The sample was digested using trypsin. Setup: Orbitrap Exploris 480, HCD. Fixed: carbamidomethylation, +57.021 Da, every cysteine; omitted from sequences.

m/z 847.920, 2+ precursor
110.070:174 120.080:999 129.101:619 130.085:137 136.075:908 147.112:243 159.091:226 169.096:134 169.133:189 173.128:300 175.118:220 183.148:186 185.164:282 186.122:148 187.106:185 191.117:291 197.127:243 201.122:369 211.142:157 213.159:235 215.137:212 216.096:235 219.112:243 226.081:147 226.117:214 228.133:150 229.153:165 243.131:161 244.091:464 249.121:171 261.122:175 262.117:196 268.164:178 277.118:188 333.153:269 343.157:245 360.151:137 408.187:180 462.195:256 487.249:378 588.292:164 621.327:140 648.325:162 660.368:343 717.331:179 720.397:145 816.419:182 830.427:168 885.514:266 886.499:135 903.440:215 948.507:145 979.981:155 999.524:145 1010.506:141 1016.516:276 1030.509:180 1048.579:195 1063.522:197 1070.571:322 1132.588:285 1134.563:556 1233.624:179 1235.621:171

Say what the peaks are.
147.11 → y1
621.33 → y5
720.40 → y6
948.51 → y8
1063.52 → y9
1134.56 → y10
1233.62 → y11
219.11 → b2
333.15 → b3
462.20 → b4
129.10 → y1-H2O
130.09 → y1-NH3
229.15 → y2-NH3
999.52 → y9-CH4SO
1070.57 → y10-CH4SO
191.12 → a2
343.16 → internal-NEV
120.08 → imm(F)

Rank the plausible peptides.
AFNEVADEVVM[+15.9949]LDVK, probability 99%

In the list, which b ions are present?
b2, b3 and b4.

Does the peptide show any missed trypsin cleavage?
There are none.